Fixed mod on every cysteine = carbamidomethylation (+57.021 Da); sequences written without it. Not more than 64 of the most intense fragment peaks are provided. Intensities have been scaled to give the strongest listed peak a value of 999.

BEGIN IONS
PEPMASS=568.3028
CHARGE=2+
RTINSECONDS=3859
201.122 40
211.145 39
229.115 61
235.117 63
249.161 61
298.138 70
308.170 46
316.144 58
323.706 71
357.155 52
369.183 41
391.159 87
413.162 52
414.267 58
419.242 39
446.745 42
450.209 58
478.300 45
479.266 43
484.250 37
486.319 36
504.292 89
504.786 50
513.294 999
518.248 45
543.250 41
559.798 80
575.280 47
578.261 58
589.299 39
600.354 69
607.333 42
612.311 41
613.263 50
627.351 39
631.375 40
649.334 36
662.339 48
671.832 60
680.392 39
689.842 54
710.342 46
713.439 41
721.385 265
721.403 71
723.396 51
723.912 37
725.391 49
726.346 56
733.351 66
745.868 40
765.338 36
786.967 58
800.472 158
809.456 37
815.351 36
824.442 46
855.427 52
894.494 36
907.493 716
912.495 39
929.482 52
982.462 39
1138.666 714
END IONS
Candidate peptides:
1. DISVNEFIAK, probability 0.90
Mods: none; Calculated monoisotopic mass: 1134.5921 Da; Explained intensity: 25%; Cleavages seen: 5 of 9; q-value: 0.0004
Annotated peaks:
* 201.122 = a2
* 229.115 = b2
* 298.138 = b3-H2O
* 316.144 = b3
* 391.159 = internal-NEF
* 478.300 = y4
* 559.798 = prec-NH3²⁺
* 607.333 = y5
* 721.385 = y6
* 907.493 = y8

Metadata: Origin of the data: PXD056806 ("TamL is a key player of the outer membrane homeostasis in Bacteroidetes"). Taxon: Flavobacterium johnsoniae. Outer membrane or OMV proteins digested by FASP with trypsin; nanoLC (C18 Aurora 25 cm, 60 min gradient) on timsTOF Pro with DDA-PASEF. Sample conditions: medium: CYE medium. Proteins were subjected to digestion with trypsin. The spectra were recorded on timsTOF Pro.